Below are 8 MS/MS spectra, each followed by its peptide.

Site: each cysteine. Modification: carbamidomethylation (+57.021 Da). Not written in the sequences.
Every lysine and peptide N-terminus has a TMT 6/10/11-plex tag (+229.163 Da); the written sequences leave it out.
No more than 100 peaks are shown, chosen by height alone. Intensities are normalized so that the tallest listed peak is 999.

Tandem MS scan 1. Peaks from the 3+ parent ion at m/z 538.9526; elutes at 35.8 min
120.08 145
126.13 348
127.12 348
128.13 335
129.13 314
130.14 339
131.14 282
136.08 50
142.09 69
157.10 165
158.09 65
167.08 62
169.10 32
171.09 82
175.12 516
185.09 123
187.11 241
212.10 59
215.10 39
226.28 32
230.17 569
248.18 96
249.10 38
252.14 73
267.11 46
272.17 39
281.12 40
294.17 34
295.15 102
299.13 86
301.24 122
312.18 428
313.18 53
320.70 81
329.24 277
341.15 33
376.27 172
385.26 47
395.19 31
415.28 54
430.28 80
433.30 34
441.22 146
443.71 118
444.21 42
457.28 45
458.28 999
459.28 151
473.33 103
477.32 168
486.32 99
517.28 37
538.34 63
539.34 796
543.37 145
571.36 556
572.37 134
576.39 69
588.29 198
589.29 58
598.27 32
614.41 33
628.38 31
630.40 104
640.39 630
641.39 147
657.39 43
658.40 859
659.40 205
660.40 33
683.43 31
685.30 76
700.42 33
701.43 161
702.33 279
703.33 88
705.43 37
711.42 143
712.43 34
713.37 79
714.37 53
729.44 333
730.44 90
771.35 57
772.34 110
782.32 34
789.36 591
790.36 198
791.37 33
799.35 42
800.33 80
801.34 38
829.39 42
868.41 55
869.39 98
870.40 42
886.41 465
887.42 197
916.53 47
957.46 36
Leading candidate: VEISAPSNFEHR
Confidence: firm
Precursor error: -0.3 ppm
Matched intensity: 79%
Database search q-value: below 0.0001
Protein: Serine/threonine-protein kinase PAK 4 (PAK4, O96013)
Protein positions: 9-20
Ion assignments: 120.08 is immonium F, 126.13 is tag reporter, 127.12 is tag reporter, 128.13 is tag reporter, 129.13 is tag reporter, 130.14 is tag reporter, 131.14 is tag reporter, 157.10 is int(PS-CO), 158.09 is y1-NH3, 167.08 is int(PS-H2O), 169.10 is int(AP), 175.12 is y1, 185.09 is int(PS), 230.17 is intact tag, 249.10 is int(EH-H2O), 267.11 is int(EH), 281.12 is int(PSN-H2O), 294.17 is y2-H2O, 295.15 is y2-NH3, 299.13 is int(PSN), 301.24 is a1, 312.18 is y2, 313.18 is y2 13C, 329.24 is b1, 395.19 is y6++, 430.28 is a2, 441.22 is y3, 443.71 is y7++, 444.21 is y7++ 13C, 458.28 is b2, 459.28 is b2 13C, 543.37 is a3, 571.36 is b3, 572.37 is b3 13C, 588.29 is y4, 589.29 is y4 13C, 630.40 is a4, 640.39 is b4-H2O, 641.39 is b4-H2O 13C, 658.40 is b4, 659.40 is b4 13C, 660.40 is b4 13C2, 685.30 is y5-NH3, 701.43 is a5, 702.33 is y5, 703.33 is y5 13C, 711.42 is b5-H2O, 712.43 is b5-H2O 13C, 729.44 is b5, 730.44 is b5 13C, 771.35 is y6-H2O, 772.34 is y6-NH3, 789.36 is y6, 790.36 is y6 13C, 791.37 is y6 13C2, 868.41 is y7-H2O, 869.39 is y7-NH3, 886.41 is y7, 887.42 is y7 13C, 957.46 is y8

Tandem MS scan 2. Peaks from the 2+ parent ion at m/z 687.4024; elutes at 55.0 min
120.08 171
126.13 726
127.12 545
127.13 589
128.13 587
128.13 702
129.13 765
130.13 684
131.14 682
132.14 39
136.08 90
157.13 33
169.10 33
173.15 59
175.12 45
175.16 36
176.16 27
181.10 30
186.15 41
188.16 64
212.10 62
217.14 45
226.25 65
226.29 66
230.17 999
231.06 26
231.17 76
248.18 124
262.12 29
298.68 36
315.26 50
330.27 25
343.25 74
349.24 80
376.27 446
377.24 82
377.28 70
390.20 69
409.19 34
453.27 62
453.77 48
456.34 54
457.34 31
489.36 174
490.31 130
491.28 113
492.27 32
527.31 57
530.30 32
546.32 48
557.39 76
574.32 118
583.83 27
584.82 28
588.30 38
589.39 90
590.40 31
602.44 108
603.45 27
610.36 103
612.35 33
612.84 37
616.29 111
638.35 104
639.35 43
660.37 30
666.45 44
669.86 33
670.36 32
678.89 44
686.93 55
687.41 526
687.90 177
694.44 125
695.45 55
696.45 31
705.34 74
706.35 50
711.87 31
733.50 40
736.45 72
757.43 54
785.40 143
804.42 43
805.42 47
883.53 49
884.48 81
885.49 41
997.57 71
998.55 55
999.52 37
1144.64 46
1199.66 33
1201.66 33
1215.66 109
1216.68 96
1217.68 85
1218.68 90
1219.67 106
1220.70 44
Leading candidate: FNFFVNK
Confidence: firm
Precursor error: -0.5 ppm
Matched intensity: 66%
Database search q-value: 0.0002
Protein: U3 small nucleolar RNA-associated protein 25 homolog (UTP25, Q68CQ4)
Protein positions: 595-601
Ion assignments: 120.08 is immonium F, 126.13 is tag reporter, 127.12 is tag reporter, 127.13 is tag reporter, 128.13 is tag reporter, 128.13 is tag reporter, 129.13 is tag reporter, 130.13 is tag reporter, 131.14 is tag reporter, 132.14 is tag reporter 13C, 230.17 is intact tag, 231.17 is intact tag 13C, 349.24 is a1, 376.27 is y1, 377.24 is b1, 377.28 is y1 13C, 409.19 is int(NFF), 490.31 is y2, 491.28 is b2, 589.39 is y3, 590.40 is y3 13C, 610.36 is a3, 638.35 is b3, 639.35 is b3 13C, 678.89 is parent-NH3++, 736.45 is y4, 785.40 is b4, 883.53 is y5, 884.48 is b5, 885.49 is b5 13C, 997.57 is y6, 998.55 is b6

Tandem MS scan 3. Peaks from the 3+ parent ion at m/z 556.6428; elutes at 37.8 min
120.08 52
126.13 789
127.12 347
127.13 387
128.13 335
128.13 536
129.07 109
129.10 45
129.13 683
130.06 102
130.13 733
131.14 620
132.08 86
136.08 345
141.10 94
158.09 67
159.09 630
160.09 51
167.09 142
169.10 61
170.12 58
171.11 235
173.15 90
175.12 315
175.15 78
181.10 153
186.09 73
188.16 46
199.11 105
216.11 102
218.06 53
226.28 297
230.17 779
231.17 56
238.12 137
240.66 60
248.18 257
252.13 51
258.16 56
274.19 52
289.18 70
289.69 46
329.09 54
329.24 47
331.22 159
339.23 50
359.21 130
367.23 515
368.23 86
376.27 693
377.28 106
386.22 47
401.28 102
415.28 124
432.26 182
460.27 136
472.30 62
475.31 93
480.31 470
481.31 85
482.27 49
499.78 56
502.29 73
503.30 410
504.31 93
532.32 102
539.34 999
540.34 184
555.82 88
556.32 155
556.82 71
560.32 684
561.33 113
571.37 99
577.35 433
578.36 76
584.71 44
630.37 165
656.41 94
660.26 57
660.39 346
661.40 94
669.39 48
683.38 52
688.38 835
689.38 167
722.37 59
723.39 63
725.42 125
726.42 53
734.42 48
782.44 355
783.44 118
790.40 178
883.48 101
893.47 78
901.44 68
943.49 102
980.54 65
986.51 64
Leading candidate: TTAGQPTGWYK
Confidence: firm
Precursor error: -1.1 ppm
Matched intensity: 66%
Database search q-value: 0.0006
Protein: N-sulphoglucosamine sulphohydrolase (SGSH, P51688)
Protein positions: 415-425
Ion assignments: 126.13 is tag reporter, 127.12 is tag reporter, 127.13 is tag reporter, 128.13 is tag reporter, 128.13 is tag reporter, 129.07 is int(AG), 129.13 is tag reporter, 130.13 is tag reporter, 131.14 is tag reporter, 136.08 is immonium Y, 158.09 is int(GQ-CO), 159.09 is immonium W, 160.09 is immonium W 13C, 171.11 is int(PT-CO), 181.10 is int(PT-H2O), 186.09 is int(GQ), 199.11 is int(PT), 230.17 is intact tag, 231.17 is intact tag 13C, 331.22 is b1, 376.27 is y1, 377.28 is y1 13C, 432.26 is b2, 475.31 is a3, 503.30 is b3, 532.32 is a4, 539.34 is y2, 540.34 is y2 13C, 560.32 is b4, 561.33 is b4 13C, 660.39 is a5, 688.38 is b5, 689.38 is b5 13C, 725.42 is y3, 726.42 is y3 13C, 782.44 is y4, 783.44 is y4 13C, 883.48 is y5, 980.54 is y6

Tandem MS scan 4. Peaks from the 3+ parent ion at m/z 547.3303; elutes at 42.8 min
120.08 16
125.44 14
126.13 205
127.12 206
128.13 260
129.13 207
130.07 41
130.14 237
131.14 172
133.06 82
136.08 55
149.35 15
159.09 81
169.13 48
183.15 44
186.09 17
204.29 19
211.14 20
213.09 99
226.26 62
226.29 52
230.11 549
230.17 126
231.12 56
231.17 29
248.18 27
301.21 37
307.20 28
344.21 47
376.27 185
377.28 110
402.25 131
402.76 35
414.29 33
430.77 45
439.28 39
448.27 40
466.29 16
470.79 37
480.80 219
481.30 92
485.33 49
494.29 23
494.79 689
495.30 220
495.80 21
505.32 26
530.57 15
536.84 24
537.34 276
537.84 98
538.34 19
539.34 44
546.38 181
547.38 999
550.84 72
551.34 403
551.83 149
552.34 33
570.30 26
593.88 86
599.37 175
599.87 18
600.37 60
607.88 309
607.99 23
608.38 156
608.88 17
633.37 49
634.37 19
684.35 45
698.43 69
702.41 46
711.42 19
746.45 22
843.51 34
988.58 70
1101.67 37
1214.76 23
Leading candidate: AILTMTQLYK
Confidence: good
Precursor error: -5.7 ppm
Matched intensity: 22%
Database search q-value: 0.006
Protein: Symplekin (SYMPK, Q92797)
Protein positions: 129-138
Ion assignments: 126.13 is tag reporter, 127.12 is tag reporter, 128.13 is tag reporter, 129.13 is tag reporter, 130.14 is tag reporter, 131.14 is tag reporter, 136.08 is immonium Y, 230.17 is intact tag, 231.17 is intact tag 13C, 301.21 is b1, 376.27 is y1, 414.29 is b2, 539.34 is y2, 988.58 is b7, 1101.67 is b8

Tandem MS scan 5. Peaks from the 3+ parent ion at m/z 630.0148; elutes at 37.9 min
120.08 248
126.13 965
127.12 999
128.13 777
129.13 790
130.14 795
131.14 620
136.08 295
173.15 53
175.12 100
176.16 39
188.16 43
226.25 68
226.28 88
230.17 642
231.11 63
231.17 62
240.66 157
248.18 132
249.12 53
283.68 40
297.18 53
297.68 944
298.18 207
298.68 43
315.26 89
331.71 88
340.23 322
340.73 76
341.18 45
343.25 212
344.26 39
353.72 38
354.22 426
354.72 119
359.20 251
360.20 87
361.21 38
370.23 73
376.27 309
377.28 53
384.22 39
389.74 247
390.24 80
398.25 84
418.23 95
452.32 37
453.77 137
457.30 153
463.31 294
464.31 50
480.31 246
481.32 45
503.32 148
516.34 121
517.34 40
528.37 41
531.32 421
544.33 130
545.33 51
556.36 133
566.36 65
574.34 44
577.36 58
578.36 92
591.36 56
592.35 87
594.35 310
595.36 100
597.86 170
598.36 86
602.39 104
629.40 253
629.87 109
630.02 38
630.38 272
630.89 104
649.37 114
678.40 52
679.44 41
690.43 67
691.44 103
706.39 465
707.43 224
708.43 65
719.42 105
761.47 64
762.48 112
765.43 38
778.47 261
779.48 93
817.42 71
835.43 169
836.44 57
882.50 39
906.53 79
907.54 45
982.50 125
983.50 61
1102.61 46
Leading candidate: LHNLAQFEGGESK
Confidence: firm
Precursor error: -1.6 ppm
Matched intensity: 67%
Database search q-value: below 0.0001
Protein: Transformation/transcription domain-associated protein (TRRAP, Q9Y4A5)
Protein positions: 3822-3834
Ion assignments: 120.08 is immonium F, 126.13 is tag reporter, 127.12 is tag reporter, 128.13 is tag reporter, 129.13 is tag reporter, 130.14 is tag reporter, 131.14 is tag reporter, 230.17 is intact tag, 231.17 is intact tag 13C, 240.66 is b2++, 297.68 is b3++, 298.18 is b3++ 13C, 298.68 is b3++ 13C2, 315.26 is a1, 343.25 is b1, 344.26 is b1 13C, 354.22 is b4++, 354.72 is b4++ 13C, 376.27 is y1, 377.28 is y1 13C, 389.74 is b5++, 390.24 is b5++ 13C, 452.32 is a2, 453.77 is b6++, 463.31 is y2, 464.31 is y2 13C, 480.31 is b2, 481.32 is b2 13C, 566.36 is a3, 574.34 is y3-H2O, 592.35 is y3, 594.35 is b3, 595.36 is b3 13C, 630.02 is parent+++, 649.37 is y4, 706.39 is y5, 778.47 is b5, 779.48 is b5 13C, 817.42 is y6-H2O, 835.43 is y6, 836.44 is y6 13C, 906.53 is b6, 907.54 is b6 13C, 982.50 is y7, 983.50 is y7 13C

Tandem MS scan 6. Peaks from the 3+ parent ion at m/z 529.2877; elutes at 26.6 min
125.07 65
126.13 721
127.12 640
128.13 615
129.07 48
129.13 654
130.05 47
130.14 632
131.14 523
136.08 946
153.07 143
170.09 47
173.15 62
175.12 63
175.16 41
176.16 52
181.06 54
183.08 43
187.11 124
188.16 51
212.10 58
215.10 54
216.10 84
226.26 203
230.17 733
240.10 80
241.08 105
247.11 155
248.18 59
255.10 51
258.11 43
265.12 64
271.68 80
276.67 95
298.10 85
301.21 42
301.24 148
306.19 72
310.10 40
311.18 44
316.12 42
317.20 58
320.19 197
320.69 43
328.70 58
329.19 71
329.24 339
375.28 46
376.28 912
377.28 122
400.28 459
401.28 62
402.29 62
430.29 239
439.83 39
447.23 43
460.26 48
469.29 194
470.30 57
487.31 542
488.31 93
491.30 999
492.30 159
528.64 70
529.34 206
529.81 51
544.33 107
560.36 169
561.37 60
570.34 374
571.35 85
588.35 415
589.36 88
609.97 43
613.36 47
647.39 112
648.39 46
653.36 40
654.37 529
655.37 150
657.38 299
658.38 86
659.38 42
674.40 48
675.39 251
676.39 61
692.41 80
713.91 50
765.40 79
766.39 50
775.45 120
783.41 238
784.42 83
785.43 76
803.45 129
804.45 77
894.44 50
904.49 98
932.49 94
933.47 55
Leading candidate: VASTSQEYDK
Confidence: firm
Precursor error: +0.7 ppm
Matched intensity: 77%
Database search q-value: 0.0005
Protein: Cyclin-G-associated kinase (GAK, O14976)
Protein positions: 608-617
Ion assignments: 126.13 is tag reporter, 127.12 is tag reporter, 128.13 is tag reporter, 129.13 is tag reporter, 130.14 is tag reporter, 131.14 is tag reporter, 136.08 is immonium Y, 216.10 is int(SQ), 230.17 is intact tag, 240.10 is int(QE-H2O), 258.11 is int(QE), 301.24 is a1, 329.24 is b1, 376.28 is y1, 377.28 is y1 13C, 400.28 is b2, 401.28 is b2 13C, 447.23 is y5-H2O++, 469.29 is b3-H2O, 470.30 is b3-H2O 13C, 487.31 is b3, 488.31 is b3 13C, 491.30 is y2, 560.36 is a4, 561.37 is a4 13C, 570.34 is b4-H2O, 571.35 is b4-H2O 13C, 588.35 is b4, 589.36 is b4 13C, 647.39 is a5, 648.39 is a5 13C, 654.37 is y3, 655.37 is y3 13C, 657.38 is b5-H2O, 658.38 is b5-H2O 13C, 659.38 is b5-H2O 13C2, 675.39 is b5, 676.39 is b5 13C, 765.40 is y4-H2O, 775.45 is a6, 783.41 is y4, 784.42 is y4 13C, 785.43 is b6-H2O, 803.45 is b6, 804.45 is b6 13C, 894.44 is y5-NH3, 904.49 is a7, 932.49 is b7

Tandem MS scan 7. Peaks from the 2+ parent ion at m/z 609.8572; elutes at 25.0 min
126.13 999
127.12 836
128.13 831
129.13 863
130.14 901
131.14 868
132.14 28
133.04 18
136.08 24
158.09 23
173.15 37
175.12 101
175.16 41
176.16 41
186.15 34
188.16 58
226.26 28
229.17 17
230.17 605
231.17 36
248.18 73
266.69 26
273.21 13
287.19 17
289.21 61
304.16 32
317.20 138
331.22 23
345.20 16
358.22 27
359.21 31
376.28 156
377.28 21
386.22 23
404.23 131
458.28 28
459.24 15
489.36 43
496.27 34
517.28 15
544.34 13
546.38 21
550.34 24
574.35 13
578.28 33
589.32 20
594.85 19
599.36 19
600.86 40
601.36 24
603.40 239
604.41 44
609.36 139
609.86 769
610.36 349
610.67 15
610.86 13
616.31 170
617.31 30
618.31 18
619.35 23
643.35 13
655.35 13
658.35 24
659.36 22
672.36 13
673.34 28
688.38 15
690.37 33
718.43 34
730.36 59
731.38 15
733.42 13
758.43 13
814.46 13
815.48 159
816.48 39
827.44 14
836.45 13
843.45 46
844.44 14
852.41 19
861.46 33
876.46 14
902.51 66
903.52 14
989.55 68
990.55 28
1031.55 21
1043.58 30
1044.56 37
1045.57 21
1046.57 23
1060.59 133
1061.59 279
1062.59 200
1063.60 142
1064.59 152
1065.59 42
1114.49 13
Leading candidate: SSPDGGLK
Confidence: firm
Precursor error: -1.9 ppm
Matched intensity: 76%
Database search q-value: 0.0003
Protein: Protein PRRC2A (PRRC2A, P48634)
Protein positions: 1670-1677
Ion assignments: 126.13 is tag reporter, 127.12 is tag reporter, 128.13 is tag reporter, 129.13 is tag reporter, 130.14 is tag reporter, 131.14 is tag reporter, 132.14 is tag reporter 13C, 230.17 is intact tag, 231.17 is intact tag 13C, 289.21 is a1, 317.20 is b1, 376.28 is y1, 386.22 is b2-H2O, 404.23 is b2, 489.36 is y2, 546.38 is y3, 600.86 is parent-H2O++, 601.36 is parent-H2O++ 13C, 603.40 is y4, 604.41 is y4 13C, 609.86 is parent++, 610.36 is parent++ 13C, 616.31 is b4, 673.34 is b5, 718.43 is y5, 730.36 is b6, 815.48 is y6, 816.48 is y6 13C, 843.45 is b7, 902.51 is y7, 903.52 is y7 13C

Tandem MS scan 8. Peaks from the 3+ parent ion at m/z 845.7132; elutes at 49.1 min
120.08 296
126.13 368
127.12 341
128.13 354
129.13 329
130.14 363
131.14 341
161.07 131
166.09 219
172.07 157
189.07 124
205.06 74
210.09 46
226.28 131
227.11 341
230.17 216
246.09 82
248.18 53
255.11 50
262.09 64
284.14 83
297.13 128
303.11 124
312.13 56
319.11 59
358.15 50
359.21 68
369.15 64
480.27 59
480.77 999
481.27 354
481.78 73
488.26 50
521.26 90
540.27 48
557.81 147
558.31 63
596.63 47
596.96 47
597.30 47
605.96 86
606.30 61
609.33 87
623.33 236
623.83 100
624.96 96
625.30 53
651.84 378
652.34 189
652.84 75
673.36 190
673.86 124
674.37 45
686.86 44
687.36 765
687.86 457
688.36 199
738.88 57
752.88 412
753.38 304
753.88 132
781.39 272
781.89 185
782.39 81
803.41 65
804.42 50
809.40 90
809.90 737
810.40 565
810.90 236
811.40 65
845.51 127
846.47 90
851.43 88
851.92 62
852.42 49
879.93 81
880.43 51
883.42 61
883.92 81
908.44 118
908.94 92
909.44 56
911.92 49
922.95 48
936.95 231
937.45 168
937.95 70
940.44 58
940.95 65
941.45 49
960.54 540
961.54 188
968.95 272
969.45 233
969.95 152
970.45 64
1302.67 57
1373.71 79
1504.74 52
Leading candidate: EEKDPGMGAMGGM[Oxidation]GGGMGGGMF
Confidence: firm
Precursor error: +1.6 ppm
Matched intensity: 78%
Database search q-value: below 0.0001
Protein: 60 kDa heat shock protein, mitochondrial (HSPD1, P10809)
Protein positions: 552-573
Ion assignments: 120.08 is immonium F, 126.13 is tag reporter, 127.12 is tag reporter, 128.13 is tag reporter, 129.13 is tag reporter, 130.14 is tag reporter, 131.14 is tag reporter, 161.07 is int(GM-CO), 166.09 is y1, 172.07 is int(GGG), 189.07 is int(GM), 205.06 is int(GM[Oxidation]), 230.17 is intact tag, 246.09 is int(GMG), 262.09 is int(GGM[Oxidation]), 297.13 is y2, 303.11 is int(GGGM), 319.11 is int(GGM[Oxidation]G), 359.21 is b1, 480.77 is b4++, 481.27 is b4++ 13C, 481.78 is b4++ 13C2, 488.26 is b2, 557.81 is b6++, 558.31 is b6++ 13C, 623.33 is b7++, 623.83 is b7++ 13C, 651.84 is b8++, 652.34 is b8++ 13C, 652.84 is b8++ 13C2, 687.36 is b9++, 687.86 is b9++ 13C, 688.36 is b9++ 13C2, 752.88 is b10++, 753.38 is b10++ 13C, 753.88 is b10++ 13C2, 781.39 is b11++, 781.89 is b11++ 13C, 782.39 is b11++ 13C2, 809.90 is b12++, 810.40 is b12++ 13C, 810.90 is b12++ 13C2, 883.42 is b13++, 883.92 is b13++ 13C, 911.92 is b14++, 940.44 is b15++, 940.95 is b15++ 13C, 941.45 is b15++ 13C2, 960.54 is b4, 961.54 is b4 13C, 968.95 is b16++, 969.45 is b16++ 13C, 969.95 is b16++ 13C2, 970.45 is b16++ 13C3, 1302.67 is b8, 1373.71 is b9, 1504.74 is b10

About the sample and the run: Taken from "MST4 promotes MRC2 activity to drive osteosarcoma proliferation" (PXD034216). Organism(s): Homo sapiens. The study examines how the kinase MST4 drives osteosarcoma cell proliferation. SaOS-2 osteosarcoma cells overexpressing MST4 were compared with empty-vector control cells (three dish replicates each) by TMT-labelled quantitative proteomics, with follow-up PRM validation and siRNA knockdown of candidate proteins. Protease used: trypsin. Instrument: Orbitrap Fusion, HCD.